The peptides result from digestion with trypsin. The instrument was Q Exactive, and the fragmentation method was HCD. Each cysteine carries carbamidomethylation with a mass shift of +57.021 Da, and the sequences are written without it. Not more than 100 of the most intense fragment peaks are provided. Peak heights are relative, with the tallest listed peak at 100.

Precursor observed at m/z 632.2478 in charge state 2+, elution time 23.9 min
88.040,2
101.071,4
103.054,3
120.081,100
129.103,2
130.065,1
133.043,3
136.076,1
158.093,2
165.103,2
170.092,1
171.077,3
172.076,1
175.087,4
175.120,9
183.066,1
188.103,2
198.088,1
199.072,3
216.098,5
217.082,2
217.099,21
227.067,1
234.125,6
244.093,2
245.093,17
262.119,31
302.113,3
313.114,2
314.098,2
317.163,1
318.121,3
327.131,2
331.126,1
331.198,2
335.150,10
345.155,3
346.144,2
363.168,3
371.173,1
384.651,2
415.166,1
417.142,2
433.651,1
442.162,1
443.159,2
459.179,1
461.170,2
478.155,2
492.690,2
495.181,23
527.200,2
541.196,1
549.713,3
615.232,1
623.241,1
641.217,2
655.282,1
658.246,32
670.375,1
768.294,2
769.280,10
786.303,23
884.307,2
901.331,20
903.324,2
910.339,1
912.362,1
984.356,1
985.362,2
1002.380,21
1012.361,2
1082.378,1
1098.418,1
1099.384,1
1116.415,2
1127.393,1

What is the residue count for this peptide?
9 residues in total.

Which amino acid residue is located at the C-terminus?
It is arginine (R).

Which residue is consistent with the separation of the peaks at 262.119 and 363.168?
Gap: 101.049 | Match: threonine (T) | Residue mass: 101.048

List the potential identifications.
FNTDQYCCR
Estimated probability: 0.99

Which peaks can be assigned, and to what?
175.120,y1
335.150,y2
495.181,y3
658.246,y4
786.303,y5
901.331,y6
1002.380,y7
1116.415,y8
262.119,b2
363.168,b3
158.093,y1-NH3
318.121,y2-NH3
478.155,y3-NH3
641.217,y4-NH3
769.280,y5-NH3
884.307,y6-NH3
442.162,y6-H2O^2
492.690,y7-H2O^2
1098.418,y8-H2O
549.713,y8-H2O^2
245.093,b2-NH3
345.155,b3-H2O
346.144,b3-NH3
461.170,b4-NH3
234.125,a2
623.241,prec-H2O^2
188.103,internal-NT-CO
198.088,internal-NT-H2O
199.072,internal-TD-H2O
216.098,internal-NT
217.082,internal-TD
244.093,internal-DQ
313.114,internal-NTD-H2O
331.126,internal-NTD
88.040,immonium D
101.071,immonium Q
120.081,immonium F
133.043,immonium C(cam)
136.076,immonium Y